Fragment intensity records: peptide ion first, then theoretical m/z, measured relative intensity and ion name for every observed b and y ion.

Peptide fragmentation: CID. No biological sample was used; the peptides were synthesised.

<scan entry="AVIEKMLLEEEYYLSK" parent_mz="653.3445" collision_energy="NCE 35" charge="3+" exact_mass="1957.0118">
<msms>
  <pt mz="234.145" intensity="2" ann="y2"/>
  <pt mz="271.171" intensity="1" ann="b5(2+)"/>
  <pt mz="284.197" intensity="1" ann="b3"/>
  <pt mz="337.181" intensity="1" ann="y5(2+)"/>
  <pt mz="347.229" intensity="3" ann="y3"/>
  <pt mz="393.233" intensity="1" ann="b7(2+)"/>
  <pt mz="401.703" intensity="1" ann="y6(2+)"/>
  <pt mz="413.239" intensity="1" ann="b4"/>
  <pt mz="449.775" intensity="2" ann="b8(2+)"/>
  <pt mz="466.224" intensity="1" ann="y7(2+)"/>
  <pt mz="510.292" intensity="5" ann="y4"/>
  <pt mz="514.296" intensity="3" ann="b9(2+)"/>
  <pt mz="530.745" intensity="3" ann="y8(2+)"/>
  <pt mz="541.334" intensity="1" ann="b5"/>
  <pt mz="578.818" intensity="4" ann="b10(2+)"/>
  <pt mz="587.287" intensity="4" ann="y9(2+)"/>
  <pt mz="643.339" intensity="6" ann="b11(2+)"/>
  <pt mz="643.829" intensity="6" ann="y10(2+)"/>
  <pt mz="672.375" intensity="1" ann="b6"/>
  <pt mz="673.356" intensity="7" ann="y5"/>
  <pt mz="709.350" intensity="1" ann="y11(2+)"/>
  <pt mz="724.871" intensity="4" ann="b12(2+)"/>
  <pt mz="773.397" intensity="2" ann="y12(2+)"/>
  <pt mz="785.459" intensity="6" ann="b7"/>
  <pt mz="802.398" intensity="5" ann="y6"/>
  <pt mz="806.402" intensity="6" ann="b13(2+)"/>
  <pt mz="837.918" intensity="16" ann="y13(2+)"/>
  <pt mz="862.944" intensity="6" ann="b14(2+)"/>
  <pt mz="894.460" intensity="100" ann="y14(2+)"/>
  <pt mz="898.543" intensity="5" ann="b8"/>
  <pt mz="906.460" intensity="4" ann="b15(2+)"/>
  <pt mz="931.441" intensity="6" ann="y7"/>
  <pt mz="943.995" intensity="1" ann="y15(2+)"/>
  <pt mz="1027.586" intensity="3" ann="b9"/>
  <pt mz="1060.483" intensity="4" ann="y8"/>
  <pt mz="1156.628" intensity="1" ann="b10"/>
  <pt mz="1173.567" intensity="1" ann="y9"/>
  <pt mz="1285.671" intensity="1" ann="b11"/>
  <pt mz="1286.651" intensity="1" ann="y10"/>
  <pt mz="1417.692" intensity="1" ann="y11"/>
  <pt mz="1448.734" intensity="1" ann="b12"/>
  <pt mz="1545.787" intensity="1" ann="y12"/>
  <pt mz="1611.797" intensity="1" ann="b13"/>
</msms>
</scan>

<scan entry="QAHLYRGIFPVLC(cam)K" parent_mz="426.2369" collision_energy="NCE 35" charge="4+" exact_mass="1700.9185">
<msms>
  <pt mz="147.113" intensity="1" ann="y1"/>
  <pt mz="154.075" intensity="1" ann="y2(2+)"/>
  <pt mz="169.085" intensity="1" ann="b3(2+)"/>
  <pt mz="200.103" intensity="1" ann="b2"/>
  <pt mz="210.617" intensity="2" ann="y3(2+)"/>
  <pt mz="225.627" intensity="1" ann="b4(2+)"/>
  <pt mz="257.142" intensity="1" ann="b6(3+)"/>
  <pt mz="260.152" intensity="1" ann="y4(2+)"/>
  <pt mz="276.149" intensity="1" ann="b7(3+)"/>
  <pt mz="307.143" intensity="4" ann="y2"/>
  <pt mz="307.158" intensity="4" ann="b5(2+)"/>
  <pt mz="308.678" intensity="33" ann="y5(2+)"/>
  <pt mz="313.843" intensity="1" ann="b8(3+)"/>
  <pt mz="337.162" intensity="1" ann="b3"/>
  <pt mz="362.866" intensity="13" ann="b9(3+)"/>
  <pt mz="382.212" intensity="3" ann="y6(2+)"/>
  <pt mz="385.209" intensity="1" ann="b6(2+)"/>
  <pt mz="395.217" intensity="27" ann="b10(3+)"/>
  <pt mz="413.720" intensity="1" ann="b7(2+)"/>
  <pt mz="418.234" intensity="2" ann="y10(3+)"/>
  <pt mz="420.228" intensity="83" ann="y3"/>
  <pt mz="455.929" intensity="1" ann="y11(3+)"/>
  <pt mz="465.935" intensity="1" ann="b12(3+)"/>
  <pt mz="467.265" intensity="1" ann="y8(2+)"/>
  <pt mz="470.262" intensity="6" ann="b8(2+)"/>
  <pt mz="501.615" intensity="1" ann="y12(3+)"/>
  <pt mz="519.278" intensity="14" ann="b13(3+)"/>
  <pt mz="519.296" intensity="14" ann="y4"/>
  <pt mz="525.294" intensity="2" ann="y13(3+)"/>
  <pt mz="543.796" intensity="100" ann="b9(2+)"/>
  <pt mz="592.322" intensity="20" ann="b10(2+)"/>
  <pt mz="613.309" intensity="1" ann="b5"/>
  <pt mz="616.349" intensity="11" ann="y5"/>
  <pt mz="626.847" intensity="1" ann="y10(2+)"/>
  <pt mz="641.856" intensity="7" ann="b11(2+)"/>
  <pt mz="683.389" intensity="1" ann="y11(2+)"/>
  <pt mz="698.398" intensity="1" ann="b12(2+)"/>
  <pt mz="763.417" intensity="1" ann="y6"/>
  <pt mz="769.410" intensity="1" ann="b6"/>
  <pt mz="778.414" intensity="1" ann="b13(2+)"/>
  <pt mz="933.523" intensity="1" ann="y8"/>
  <pt mz="939.516" intensity="1" ann="b8"/>
  <pt mz="1086.584" intensity="1" ann="b9"/>
</msms>
</scan>

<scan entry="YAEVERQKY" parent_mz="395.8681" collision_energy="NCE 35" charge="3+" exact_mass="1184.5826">
<msms>
  <pt mz="155.592" intensity="1" ann="y2(2+)"/>
  <pt mz="297.672" intensity="3" ann="y4(2+)"/>
  <pt mz="362.193" intensity="4" ann="y5(2+)"/>
  <pt mz="374.685" intensity="1" ann="b6(2+)"/>
  <pt mz="411.727" intensity="29" ann="y6(2+)"/>
  <pt mz="438.235" intensity="1" ann="y3"/>
  <pt mz="438.714" intensity="1" ann="b7(2+)"/>
  <pt mz="463.219" intensity="1" ann="b4"/>
  <pt mz="476.248" intensity="86" ann="y7(2+)"/>
  <pt mz="502.762" intensity="8" ann="b8(2+)"/>
  <pt mz="511.767" intensity="100" ann="y8(2+)"/>
  <pt mz="592.261" intensity="1" ann="b5"/>
  <pt mz="594.336" intensity="8" ann="y4"/>
  <pt mz="723.378" intensity="7" ann="y5"/>
  <pt mz="748.362" intensity="1" ann="b6"/>
  <pt mz="822.447" intensity="4" ann="y6"/>
  <pt mz="876.421" intensity="1" ann="b7"/>
  <pt mz="951.489" intensity="1" ann="y7"/>
</msms>
</scan>

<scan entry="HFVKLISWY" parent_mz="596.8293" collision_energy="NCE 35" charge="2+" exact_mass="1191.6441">
<msms>
  <pt mz="182.081" intensity="5" ann="y1"/>
  <pt mz="285.135" intensity="47" ann="b2"/>
  <pt mz="313.195" intensity="1" ann="b5(2+)"/>
  <pt mz="368.160" intensity="17" ann="y2"/>
  <pt mz="384.203" intensity="13" ann="b3"/>
  <pt mz="405.231" intensity="1" ann="y6(2+)"/>
  <pt mz="413.253" intensity="3" ann="b7(2+)"/>
  <pt mz="455.193" intensity="10" ann="y3"/>
  <pt mz="506.292" intensity="100" ann="b8(2+)"/>
  <pt mz="512.298" intensity="7" ann="b4"/>
  <pt mz="528.300" intensity="3" ann="y8(2+)"/>
  <pt mz="568.277" intensity="18" ann="y4"/>
  <pt mz="625.382" intensity="9" ann="b5"/>
  <pt mz="681.361" intensity="3" ann="y5"/>
  <pt mz="738.466" intensity="52" ann="b6"/>
  <pt mz="809.456" intensity="15" ann="y6"/>
  <pt mz="825.498" intensity="35" ann="b7"/>
  <pt mz="908.524" intensity="64" ann="y7"/>
  <pt mz="1011.577" intensity="12" ann="b8"/>
  <pt mz="1055.592" intensity="28" ann="y8"/>
</msms>
</scan>

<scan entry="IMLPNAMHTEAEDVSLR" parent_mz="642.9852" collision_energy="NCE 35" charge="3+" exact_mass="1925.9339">
<msms>
  <pt mz="188.121" intensity="1" ann="y3(2+)"/>
  <pt mz="237.655" intensity="1" ann="y4(2+)"/>
  <pt mz="245.132" intensity="9" ann="b2"/>
  <pt mz="288.203" intensity="1" ann="y2"/>
  <pt mz="295.169" intensity="1" ann="y5(2+)"/>
  <pt mz="358.216" intensity="5" ann="b3"/>
  <pt mz="375.235" intensity="1" ann="y3"/>
  <pt mz="395.209" intensity="1" ann="y7(2+)"/>
  <pt mz="454.728" intensity="1" ann="b8(2+)"/>
  <pt mz="455.269" intensity="1" ann="b4"/>
  <pt mz="459.730" intensity="1" ann="y8(2+)"/>
  <pt mz="474.303" intensity="1" ann="y4"/>
  <pt mz="505.252" intensity="1" ann="b9(2+)"/>
  <pt mz="510.254" intensity="1" ann="y9(2+)"/>
  <pt mz="569.312" intensity="1" ann="b5"/>
  <pt mz="569.773" intensity="1" ann="b10(2+)"/>
  <pt mz="578.783" intensity="1" ann="y10(2+)"/>
  <pt mz="589.330" intensity="1" ann="y5"/>
  <pt mz="605.291" intensity="1" ann="b11(2+)"/>
  <pt mz="669.813" intensity="1" ann="b12(2+)"/>
  <pt mz="679.822" intensity="1" ann="y12(2+)"/>
  <pt mz="718.373" intensity="1" ann="y6"/>
  <pt mz="727.326" intensity="1" ann="b13(2+)"/>
  <pt mz="736.844" intensity="2" ann="y13(2+)"/>
  <pt mz="771.389" intensity="1" ann="b7"/>
  <pt mz="776.860" intensity="4" ann="b14(2+)"/>
  <pt mz="785.370" intensity="100" ann="y14(2+)"/>
  <pt mz="789.410" intensity="1" ann="y7"/>
  <pt mz="820.376" intensity="1" ann="b15(2+)"/>
  <pt mz="841.912" intensity="80" ann="y15(2+)"/>
  <pt mz="876.918" intensity="1" ann="b16(2+)"/>
  <pt mz="907.432" intensity="8" ann="y16(2+)"/>
  <pt mz="918.453" intensity="1" ann="y8"/>
  <pt mz="1009.496" intensity="1" ann="b9"/>
  <pt mz="1019.500" intensity="1" ann="y9"/>
  <pt mz="1138.538" intensity="1" ann="b10"/>
  <pt mz="1156.559" intensity="1" ann="y10"/>
  <pt mz="1209.575" intensity="1" ann="b11"/>
  <pt mz="1287.600" intensity="1" ann="y11"/>
  <pt mz="1338.618" intensity="1" ann="b12"/>
  <pt mz="1358.637" intensity="1" ann="y12"/>
  <pt mz="1472.680" intensity="1" ann="y13"/>
</msms>
</scan>

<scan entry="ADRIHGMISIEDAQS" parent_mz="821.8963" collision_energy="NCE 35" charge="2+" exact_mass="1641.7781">
<msms>
  <pt mz="234.108" intensity="1" ann="y2"/>
  <pt mz="305.146" intensity="1" ann="y3"/>
  <pt mz="343.172" intensity="3" ann="b3"/>
  <pt mz="391.192" intensity="2" ann="b7(2+)"/>
  <pt mz="420.173" intensity="1" ann="y4"/>
  <pt mz="447.734" intensity="1" ann="b8(2+)"/>
  <pt mz="456.257" intensity="3" ann="b4"/>
  <pt mz="491.250" intensity="2" ann="b9(2+)"/>
  <pt mz="547.792" intensity="1" ann="b10(2+)"/>
  <pt mz="549.215" intensity="4" ann="y5"/>
  <pt mz="593.315" intensity="20" ann="b5"/>
  <pt mz="594.272" intensity="6" ann="y11(2+)"/>
  <pt mz="612.314" intensity="9" ann="b11(2+)"/>
  <pt mz="650.337" intensity="3" ann="b6"/>
  <pt mz="662.299" intensity="3" ann="y6"/>
  <pt mz="669.827" intensity="36" ann="b12(2+)"/>
  <pt mz="705.346" intensity="33" ann="b13(2+)"/>
  <pt mz="728.864" intensity="7" ann="y13(2+)"/>
  <pt mz="749.331" intensity="7" ann="y7"/>
  <pt mz="769.375" intensity="100" ann="b14(2+)"/>
  <pt mz="781.377" intensity="12" ann="b7"/>
  <pt mz="786.378" intensity="3" ann="y14(2+)"/>
  <pt mz="862.415" intensity="3" ann="y8"/>
  <pt mz="894.461" intensity="33" ann="b8"/>
  <pt mz="981.493" intensity="5" ann="b9"/>
  <pt mz="993.456" intensity="1" ann="y9"/>
  <pt mz="1050.477" intensity="4" ann="y10"/>
  <pt mz="1094.578" intensity="18" ann="b10"/>
  <pt mz="1187.536" intensity="4" ann="y11"/>
  <pt mz="1223.620" intensity="9" ann="b11"/>
  <pt mz="1300.620" intensity="1" ann="y12"/>
  <pt mz="1338.647" intensity="8" ann="b12"/>
  <pt mz="1409.684" intensity="7" ann="b13"/>
</msms>
</scan>

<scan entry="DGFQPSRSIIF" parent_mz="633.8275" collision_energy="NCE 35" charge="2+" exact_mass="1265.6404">
<msms>
  <pt mz="279.170" intensity="13" ann="y2"/>
  <pt mz="318.197" intensity="1" ann="y5(2+)"/>
  <pt mz="320.124" intensity="7" ann="b3"/>
  <pt mz="392.254" intensity="3" ann="y3"/>
  <pt mz="410.240" intensity="1" ann="y7(2+)"/>
  <pt mz="438.204" intensity="1" ann="b8(2+)"/>
  <pt mz="448.183" intensity="9" ann="b4"/>
  <pt mz="474.269" intensity="2" ann="y8(2+)"/>
  <pt mz="479.286" intensity="1" ann="y4"/>
  <pt mz="494.746" intensity="17" ann="b9(2+)"/>
  <pt mz="545.235" intensity="1" ann="b5"/>
  <pt mz="547.803" intensity="2" ann="y9(2+)"/>
  <pt mz="551.288" intensity="100" ann="b10(2+)"/>
  <pt mz="576.314" intensity="1" ann="y10(2+)"/>
  <pt mz="722.420" intensity="1" ann="y6"/>
  <pt mz="788.369" intensity="3" ann="b7"/>
  <pt mz="819.472" intensity="34" ann="y7"/>
  <pt mz="875.401" intensity="1" ann="b8"/>
  <pt mz="947.531" intensity="3" ann="y8"/>
  <pt mz="988.485" intensity="47" ann="b9"/>
  <pt mz="1094.599" intensity="1" ann="y9"/>
  <pt mz="1101.569" intensity="9" ann="b10"/>
  <pt mz="1151.621" intensity="1" ann="y10"/>
</msms>
</scan>

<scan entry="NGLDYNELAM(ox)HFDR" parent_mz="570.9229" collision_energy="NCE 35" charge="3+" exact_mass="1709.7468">
<msms>
  <pt mz="172.072" intensity="1" ann="b2"/>
  <pt mz="175.119" intensity="1" ann="y1"/>
  <pt mz="219.111" intensity="1" ann="y3(2+)"/>
  <pt mz="285.156" intensity="9" ann="b3"/>
  <pt mz="287.640" intensity="1" ann="y4(2+)"/>
  <pt mz="290.146" intensity="1" ann="y2"/>
  <pt mz="361.158" intensity="1" ann="y5(2+)"/>
  <pt mz="396.677" intensity="5" ann="y6(2+)"/>
  <pt mz="400.183" intensity="2" ann="b4"/>
  <pt mz="437.214" intensity="1" ann="y3"/>
  <pt mz="453.219" intensity="4" ann="y7(2+)"/>
  <pt mz="517.740" intensity="6" ann="y8(2+)"/>
  <pt mz="563.246" intensity="1" ann="b5"/>
  <pt mz="574.761" intensity="1" ann="y9(2+)"/>
  <pt mz="637.777" intensity="1" ann="b11(2+)"/>
  <pt mz="656.293" intensity="26" ann="y10(2+)"/>
  <pt mz="677.289" intensity="1" ann="b6"/>
  <pt mz="713.806" intensity="100" ann="y11(2+)"/>
  <pt mz="721.309" intensity="1" ann="y5"/>
  <pt mz="768.825" intensity="1" ann="b13(2+)"/>
  <pt mz="770.348" intensity="23" ann="y12(2+)"/>
  <pt mz="792.346" intensity="2" ann="y6"/>
  <pt mz="798.859" intensity="10" ann="y13(2+)"/>
  <pt mz="806.332" intensity="1" ann="b7"/>
  <pt mz="905.430" intensity="1" ann="y7"/>
  <pt mz="919.416" intensity="1" ann="b8"/>
  <pt mz="990.453" intensity="1" ann="b9"/>
  <pt mz="1034.472" intensity="1" ann="y8"/>
  <pt mz="1137.488" intensity="1" ann="b10"/>
</msms>
</scan>

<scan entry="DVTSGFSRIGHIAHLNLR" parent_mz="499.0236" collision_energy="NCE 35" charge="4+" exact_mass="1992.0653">
<msms>
  <pt mz="175.119" intensity="2" ann="y1"/>
  <pt mz="215.103" intensity="68" ann="b2"/>
  <pt mz="218.134" intensity="1" ann="y5(3+)"/>
  <pt mz="241.814" intensity="1" ann="y6(3+)"/>
  <pt mz="258.169" intensity="2" ann="y4(2+)"/>
  <pt mz="279.508" intensity="1" ann="y7(3+)"/>
  <pt mz="288.203" intensity="3" ann="y2"/>
  <pt mz="316.150" intensity="13" ann="b3"/>
  <pt mz="325.195" intensity="2" ann="y8(3+)"/>
  <pt mz="326.698" intensity="11" ann="y5(2+)"/>
  <pt mz="344.202" intensity="2" ann="y9(3+)"/>
  <pt mz="362.217" intensity="3" ann="y6(2+)"/>
  <pt mz="386.528" intensity="6" ann="b11(3+)"/>
  <pt mz="402.246" intensity="5" ann="y3"/>
  <pt mz="403.182" intensity="3" ann="b4"/>
  <pt mz="418.759" intensity="5" ann="y7(2+)"/>
  <pt mz="424.223" intensity="2" ann="b12(3+)"/>
  <pt mz="460.204" intensity="5" ann="b5"/>
  <pt mz="462.941" intensity="12" ann="y12(3+)"/>
  <pt mz="482.248" intensity="13" ann="b9(2+)"/>
  <pt mz="487.288" intensity="17" ann="y8(2+)"/>
  <pt mz="493.588" intensity="1" ann="b14(3+)"/>
  <pt mz="510.759" intensity="1" ann="b10(2+)"/>
  <pt mz="511.964" intensity="18" ann="y13(3+)"/>
  <pt mz="515.330" intensity="12" ann="y4"/>
  <pt mz="531.283" intensity="100" ann="b15(3+)"/>
  <pt mz="572.341" intensity="7" ann="y10(2+)"/>
  <pt mz="579.289" intensity="6" ann="b11(2+)"/>
  <pt mz="606.992" intensity="3" ann="b17(3+)"/>
  <pt mz="607.272" intensity="3" ann="b6"/>
  <pt mz="635.831" intensity="14" ann="b12(2+)"/>
  <pt mz="650.391" intensity="1" ann="y11(2+)"/>
  <pt mz="652.389" intensity="8" ann="y5"/>
  <pt mz="671.349" intensity="1" ann="b13(2+)"/>
  <pt mz="693.907" intensity="1" ann="y12(2+)"/>
  <pt mz="694.304" intensity="1" ann="b7"/>
  <pt mz="723.426" intensity="5" ann="y6"/>
  <pt mz="739.879" intensity="4" ann="b14(2+)"/>
  <pt mz="767.442" intensity="1" ann="y13(2+)"/>
  <pt mz="795.952" intensity="3" ann="y14(2+)"/>
  <pt mz="796.421" intensity="3" ann="b15(2+)"/>
  <pt mz="836.510" intensity="1" ann="y7"/>
  <pt mz="839.468" intensity="1" ann="y15(2+)"/>
  <pt mz="850.405" intensity="1" ann="b8"/>
  <pt mz="853.442" intensity="1" ann="b16(2+)"/>
  <pt mz="939.526" intensity="1" ann="y17(2+)"/>
  <pt mz="963.489" intensity="1" ann="b9"/>
  <pt mz="1020.511" intensity="1" ann="b10"/>
  <pt mz="1030.590" intensity="1" ann="y9"/>
</msms>
</scan>

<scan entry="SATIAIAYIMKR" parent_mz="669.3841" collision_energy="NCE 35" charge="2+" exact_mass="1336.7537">
<msms>
  <pt mz="260.124" intensity="8" ann="b3"/>
  <pt mz="303.214" intensity="7" ann="y2"/>
  <pt mz="373.208" intensity="4" ann="b4"/>
  <pt mz="391.223" intensity="3" ann="y6(2+)"/>
  <pt mz="434.254" intensity="14" ann="y3"/>
  <pt mz="444.245" intensity="19" ann="b5"/>
  <pt mz="447.765" intensity="3" ann="y7(2+)"/>
  <pt mz="483.284" intensity="20" ann="y8(2+)"/>
  <pt mz="539.826" intensity="29" ann="y9(2+)"/>
  <pt mz="547.338" intensity="23" ann="y4"/>
  <pt mz="557.329" intensity="5" ann="b6"/>
  <pt mz="582.328" intensity="2" ann="b11(2+)"/>
  <pt mz="590.350" intensity="50" ann="y10(2+)"/>
  <pt mz="625.868" intensity="5" ann="y11(2+)"/>
  <pt mz="628.366" intensity="5" ann="b7"/>
  <pt mz="710.402" intensity="62" ann="y5"/>
  <pt mz="781.439" intensity="100" ann="y6"/>
  <pt mz="791.430" intensity="7" ann="b8"/>
  <pt mz="894.523" intensity="86" ann="y7"/>
  <pt mz="904.514" intensity="6" ann="b9"/>
  <pt mz="965.560" intensity="83" ann="y8"/>
  <pt mz="1035.554" intensity="2" ann="b10"/>
  <pt mz="1078.644" intensity="16" ann="y9"/>
  <pt mz="1163.649" intensity="3" ann="b11"/>
  <pt mz="1179.692" intensity="4" ann="y10"/>
</msms>
</scan>